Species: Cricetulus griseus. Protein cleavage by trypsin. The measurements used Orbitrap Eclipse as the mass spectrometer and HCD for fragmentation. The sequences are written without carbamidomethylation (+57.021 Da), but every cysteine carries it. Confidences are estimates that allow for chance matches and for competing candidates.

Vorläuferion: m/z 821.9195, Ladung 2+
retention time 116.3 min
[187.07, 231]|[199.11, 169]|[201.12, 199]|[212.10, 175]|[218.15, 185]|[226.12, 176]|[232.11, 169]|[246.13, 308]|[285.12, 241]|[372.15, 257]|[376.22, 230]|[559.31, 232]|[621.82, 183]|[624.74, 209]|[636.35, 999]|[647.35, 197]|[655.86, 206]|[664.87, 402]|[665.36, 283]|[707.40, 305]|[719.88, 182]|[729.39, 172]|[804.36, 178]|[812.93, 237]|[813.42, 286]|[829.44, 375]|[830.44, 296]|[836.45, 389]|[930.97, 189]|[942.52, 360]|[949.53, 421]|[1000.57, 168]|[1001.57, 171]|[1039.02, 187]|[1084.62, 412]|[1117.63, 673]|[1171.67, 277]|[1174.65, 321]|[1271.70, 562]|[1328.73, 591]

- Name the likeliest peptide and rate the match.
  DAQGPGPALEAFISAAK, 0.99

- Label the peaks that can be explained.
  218.15 is y2, 376.22 is y4, 707.40 is y7, 836.45 is y8, 949.53 is y9, 1117.63 is y11, 559.31 is y11++, 1174.65 is y12, 1271.70 is y13, 636.35 is y13++, 1328.73 is y14, 664.87 is y14++, 187.07 is b2, 372.15 is b4, 201.12 is y2-NH3, 655.86 is y14-H2O++, 719.88 is y15-H2O++, 812.93 is prec-H2O++, 813.42 is prec-NH3++, 212.10 is int. GPG, 226.12 is int. GPA